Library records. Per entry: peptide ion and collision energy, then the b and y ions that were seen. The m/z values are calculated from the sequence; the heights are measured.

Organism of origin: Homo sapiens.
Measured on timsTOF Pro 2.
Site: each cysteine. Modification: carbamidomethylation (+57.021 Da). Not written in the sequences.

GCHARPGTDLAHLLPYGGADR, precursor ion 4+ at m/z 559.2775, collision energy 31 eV
291.6319 36 (b5++) | 355.1183 21 (b3) | 361.1830 19 (y3) | 368.1747 28 (y7++) | 418.2045 53 (y4) | 424.7167 100 (y8++)
475.2260 49 (y5) | 476.7063 98 (b9++) | 533.2484 56 (b10++) | 568.7669 53 (b11++) | 582.2565 49 (b5) | 585.3067 8 (y11++)
637.2964 35 (b12++) | 638.2892 47 (y6) | 693.8384 41 (b13++) | 699.3622 26 (y13++) | 735.3420 91 (y7) | 736.3307 56 (b7)
837.3784 63 (b8) | 848.4261 18 (y8) | 952.4054 48 (b9) | 961.5101 8 (y9) | 1136.5266 42 (b11)

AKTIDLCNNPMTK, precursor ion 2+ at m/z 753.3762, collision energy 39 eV
414.2711 100 (b4) | 476.2537 56 (y4) | 529.2980 45 (b5) | 704.3396 34 (y6) | 864.3702 39 (y7) | 977.4543 38 (y8)
1092.4812 41 (y9) | 1205.5653 16 (y10) | 1306.6130 16 (y11)

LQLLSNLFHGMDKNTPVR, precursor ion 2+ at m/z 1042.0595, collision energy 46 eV
371.2401 31 (y3) | 468.3181 100 (b4) | 714.4257 14 (y6) | 782.4771 33 (b7) | 929.5455 33 (b8) | 1017.5146 32 (y9)
1066.6044 15 (b9) | 1154.5735 31 (y10) | 1301.6420 50 (y11) | 1369.6932 43 (b12) | 1414.7260 15 (y12) | 1528.7689 31 (y13)

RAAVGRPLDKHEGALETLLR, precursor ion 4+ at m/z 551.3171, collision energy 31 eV
288.2030 21 (y2) | 398.2510 19 (b4) | 401.2871 25 (y3) | 411.2589 20 (b8++) | 455.2725 41 (b5) | 468.7723 44 (b9++)
502.3347 57 (y4) | 532.8198 100 (b10++) | 569.8144 22 (y10++) | 601.3492 70 (b11++) | 631.3774 70 (y5) | 633.8619 52 (y11++)
665.8705 59 (b12++) | 694.3813 54 (b13++) | 729.8998 50 (b14++) | 744.4614 12 (y6) | 872.5200 60 (y8) | 1001.5626 19 (y9)

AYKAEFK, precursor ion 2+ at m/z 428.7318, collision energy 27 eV
294.1812 39 (y2) | 423.2238 44 (y3) | 434.2398 23 (b4) | 494.2609 42 (y4) | 563.2824 100 (b5) | 622.3559 24 (y5)